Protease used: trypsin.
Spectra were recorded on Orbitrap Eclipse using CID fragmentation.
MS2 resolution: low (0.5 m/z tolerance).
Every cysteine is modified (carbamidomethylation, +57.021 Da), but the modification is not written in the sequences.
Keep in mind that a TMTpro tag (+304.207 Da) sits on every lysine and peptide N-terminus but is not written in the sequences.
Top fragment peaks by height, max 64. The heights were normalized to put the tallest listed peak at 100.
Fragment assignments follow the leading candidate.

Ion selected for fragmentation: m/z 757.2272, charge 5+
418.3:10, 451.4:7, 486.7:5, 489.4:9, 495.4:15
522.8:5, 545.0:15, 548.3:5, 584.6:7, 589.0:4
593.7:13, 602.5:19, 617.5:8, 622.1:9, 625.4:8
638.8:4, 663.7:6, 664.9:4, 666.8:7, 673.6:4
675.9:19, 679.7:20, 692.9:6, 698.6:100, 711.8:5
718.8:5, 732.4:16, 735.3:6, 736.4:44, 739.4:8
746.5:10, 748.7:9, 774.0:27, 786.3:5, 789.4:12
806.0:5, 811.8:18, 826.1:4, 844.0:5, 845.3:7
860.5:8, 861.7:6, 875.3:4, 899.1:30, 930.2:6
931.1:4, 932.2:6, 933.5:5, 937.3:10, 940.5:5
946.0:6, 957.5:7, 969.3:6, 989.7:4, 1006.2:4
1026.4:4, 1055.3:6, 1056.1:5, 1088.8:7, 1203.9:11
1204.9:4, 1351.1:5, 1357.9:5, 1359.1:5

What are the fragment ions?
451.4 is y1 +K | 679.7 is y12^3 | 698.6 is y13^3 +G | 736.4 is y14^3 +L | 774.0 is y15^3 +L | 811.8 is y16^3 +I | 899.1 is y18^3 +DF | 418.3 is b1 +L | 489.4 is b2 +A | 617.5 is b3 +Q | 746.5 is b4 +E | 860.5 is b5 +N | 495.4 is b6^2 +E | 1088.8 is b7 +V | 545.0 is b7^2 | 602.5 is b8^2 +D | 675.9 is b9^2 +F | 732.4 is b10^2 +I | 861.7 is b5 13C

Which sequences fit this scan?
LAQENEVDFILLGGDLFHENKPSRK, near certain, 99%

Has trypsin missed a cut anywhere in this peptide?
It contains 1, located after R24.